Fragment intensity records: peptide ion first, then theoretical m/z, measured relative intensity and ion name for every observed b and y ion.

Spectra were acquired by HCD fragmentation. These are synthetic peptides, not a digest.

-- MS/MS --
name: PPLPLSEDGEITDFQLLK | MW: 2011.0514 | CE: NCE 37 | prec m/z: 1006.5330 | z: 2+
147.113	32 (y1)
195.113	24 (b2)
260.197	31 (y2)
308.197	45 (b3)
373.281	16 (y3)
405.250	9 (b4)
501.340	4 (y4)
518.334	16 (b5)
648.408	15 (y5)
734.408	11 (b7)
763.435	4 (y6)
849.435	31 (b8)
864.483	13 (y7)
906.457	11 (b9)
977.567	3 (y8)
1035.499	100 (b10)
1148.583	24 (b11)
1163.631	10 (y10)
1249.631	5 (b12)
1278.658	4 (y11)
1364.658	47 (b13)
1494.732	4 (y13)
1704.869	12 (y15)

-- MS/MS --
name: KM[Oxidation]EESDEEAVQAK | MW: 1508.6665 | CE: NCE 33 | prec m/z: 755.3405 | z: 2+
147.113	55 (y1)
218.150	100 (y2)
276.138	33 (b2)
346.208	92 (y3)
405.180	9 (b3)
433.166	4 (b7²⁺)
445.277	41 (y4)
497.687	24 (b8²⁺)
516.314	43 (y5)
533.206	30 (b9²⁺)
534.223	13 (b4)
582.740	8 (b10²⁺)
621.255	4 (b5)
645.357	20 (y6)
646.769	4 (b11²⁺)
682.288	13 (b12²⁺)
691.293	14 (y12²⁺)
736.282	21 (b6)
774.399	39 (y7)
865.324	13 (b7)
889.426	24 (y8)
976.458	61 (y9)
994.367	29 (b8)
1065.404	67 (b9)
1105.501	41 (y10)
1164.473	55 (b10)
1234.543	87 (y11)
1292.531	18 (b11)
1363.568	14 (b12)
1381.579	36 (y12)

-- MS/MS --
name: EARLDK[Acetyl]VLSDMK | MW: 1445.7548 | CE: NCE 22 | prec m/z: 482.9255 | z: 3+
147.113	3 (y1)
278.153	15 (y2)
297.152	15 (y5²⁺)
346.686	5 (y6²⁺)
378.206	17 (b6²⁺)
393.180	4 (y3)
427.740	10 (b7²⁺)
431.739	3 (y7²⁺)
470.272	1 (b4)
480.212	42 (y4)
484.282	3 (b8²⁺)
585.312	8 (b10²⁺)
593.296	100 (y5)
623.845	3 (y10²⁺)
659.363	2 (y11²⁺)
692.365	24 (y6)
755.405	17 (b6)
854.473	12 (b7)
862.470	1 (y7)

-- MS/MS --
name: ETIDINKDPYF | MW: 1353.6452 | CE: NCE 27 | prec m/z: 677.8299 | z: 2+
166.086	78 (y1)
231.098	44 (b2)
329.150	22 (y2)
426.202	44 (y3)
459.209	33 (b4)
465.232	22 (b8²⁺)
513.759	44 (b9²⁺)
541.229	33 (y4)
669.324	67 (y5)
783.367	78 (y6)
896.451	56 (y7)
929.457	100 (b8)
1011.478	89 (y8)
1026.510	33 (b9)
1124.562	33 (y9)
1189.573	67 (b10)

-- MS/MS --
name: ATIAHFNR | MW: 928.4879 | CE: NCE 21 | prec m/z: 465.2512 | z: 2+
173.092	23 (b2)
175.119	6 (y1)
286.176	20 (b3)
287.148	25 (y4²⁺)
289.162	10 (y2)
322.667	42 (y5²⁺)
357.213	17 (b4)
379.209	100 (y6²⁺)
429.733	46 (y7²⁺)
436.230	40 (y3)
494.272	17 (b5)
573.289	88 (y4)
641.341	4 (b6)
644.326	89 (y5)
755.383	3 (b7)
757.410	35 (y6)
858.458	2 (y7)

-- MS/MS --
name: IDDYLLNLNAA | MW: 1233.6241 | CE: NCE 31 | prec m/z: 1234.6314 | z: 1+
229.118	3 (b2)
275.135	6 (y3)
344.145	35 (b3)
507.209	100 (b4)
620.293	60 (b5)
733.377	16 (b6)
847.420	24 (b7)
960.504	19 (b8)
1145.584	5 (b10)

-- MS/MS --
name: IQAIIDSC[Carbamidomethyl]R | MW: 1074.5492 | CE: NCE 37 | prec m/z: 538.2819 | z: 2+
175.119	11 (y1)
242.150	43 (b2)
313.187	28 (b3)
335.150	3 (y2)
422.182	53 (y3)
426.271	2 (b4)
537.209	26 (y4)
650.293	41 (y5)
763.377	33 (y6)
834.414	100 (y7)
962.472	7 (y8)

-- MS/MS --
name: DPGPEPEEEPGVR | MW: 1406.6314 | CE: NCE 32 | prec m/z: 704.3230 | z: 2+
175.119	8 (y1)
213.087	13 (b2)
270.108	9 (b3)
331.209	1 (y3)
367.161	3 (b4)
428.262	33 (y4)
456.725	35 (y8²⁺)
496.204	17 (b5)
557.304	8 (y5)
569.772	10 (y10²⁺)
598.283	6 (y11²⁺)
646.810	19 (y12²⁺)
686.347	13 (y6)
815.389	7 (y7)
851.342	1 (b8)
912.442	100 (y8)
980.384	2 (b9)
1041.485	10 (y9)
1138.537	15 (y10)
1195.559	20 (y11)